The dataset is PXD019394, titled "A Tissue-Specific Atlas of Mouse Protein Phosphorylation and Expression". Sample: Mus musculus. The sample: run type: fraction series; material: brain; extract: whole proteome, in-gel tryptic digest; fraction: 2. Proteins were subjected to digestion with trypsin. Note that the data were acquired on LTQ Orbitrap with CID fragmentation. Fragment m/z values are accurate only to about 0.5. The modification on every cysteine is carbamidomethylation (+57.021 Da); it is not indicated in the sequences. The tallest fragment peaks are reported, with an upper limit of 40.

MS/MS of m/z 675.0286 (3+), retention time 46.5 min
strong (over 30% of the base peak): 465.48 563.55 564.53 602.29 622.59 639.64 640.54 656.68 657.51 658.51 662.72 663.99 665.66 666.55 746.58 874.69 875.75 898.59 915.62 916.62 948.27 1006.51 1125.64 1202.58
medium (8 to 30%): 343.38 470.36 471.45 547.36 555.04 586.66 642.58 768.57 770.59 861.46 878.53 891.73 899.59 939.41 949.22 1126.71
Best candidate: KLDVGEQQPIFQNLHEK
How sure: fairly high
Mass error: +5.2 ppm; Explained intensity: 36%; Cleavages seen: 8 of 16; Protein match: Cullin-9 (Cul9, Q80TT8); Organism: Mus musculus; Order not fixed by the main ion series: D3-E6, P9-I10, Q12-H15, E16-K17
Peak labels: 555.04 [b10^2], 563.55 [y9^2], 642.58 [b6], 768.57 [y6], 770.59 [b7], 874.69 [b15^2], 891.73 [y15^2], 898.59 [b8], 899.59 [b8 isotope], 915.62 [y7], 916.62 [y7 isotope], 939.41 [b16^2 or y16-18^2], 948.27 [y16^2], 1125.64 [y9]